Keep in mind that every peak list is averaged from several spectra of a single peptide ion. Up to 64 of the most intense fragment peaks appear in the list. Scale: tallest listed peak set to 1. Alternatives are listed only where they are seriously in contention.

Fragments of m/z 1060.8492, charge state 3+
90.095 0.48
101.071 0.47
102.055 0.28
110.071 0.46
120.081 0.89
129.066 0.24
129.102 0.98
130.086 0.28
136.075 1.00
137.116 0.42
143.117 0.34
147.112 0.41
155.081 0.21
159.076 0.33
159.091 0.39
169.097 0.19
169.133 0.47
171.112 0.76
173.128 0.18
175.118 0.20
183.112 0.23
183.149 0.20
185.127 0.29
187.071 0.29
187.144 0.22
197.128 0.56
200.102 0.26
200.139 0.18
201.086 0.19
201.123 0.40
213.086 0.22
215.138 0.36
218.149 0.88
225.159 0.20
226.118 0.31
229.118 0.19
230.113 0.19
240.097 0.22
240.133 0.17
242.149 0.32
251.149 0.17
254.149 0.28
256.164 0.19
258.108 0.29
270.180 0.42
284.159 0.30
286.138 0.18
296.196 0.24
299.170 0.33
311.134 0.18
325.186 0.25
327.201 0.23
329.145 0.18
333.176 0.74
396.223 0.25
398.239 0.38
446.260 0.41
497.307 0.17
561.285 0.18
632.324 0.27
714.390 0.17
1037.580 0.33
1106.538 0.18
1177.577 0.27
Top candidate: DAETWFLSK(-nh3)TEELNKEVASNSELVQSSR, 0.60; or ATVIRAEGQPDAAMEDGDALIFMNFRADR, 0.05
Fragment ions (best match): 175.118 (y1); 1106.538 (y10); 1177.577 (y11); 187.071 (b2); 230.113 (y4-H2O²⁺); 159.076 (a2); 101.071 (immonium Q); 102.055 (immonium E); 120.081 (immonium F); 159.091 (immonium W)

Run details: In terms of species, the sample is from Escherichia coli. Spectra were acquired by HCD fragmentation.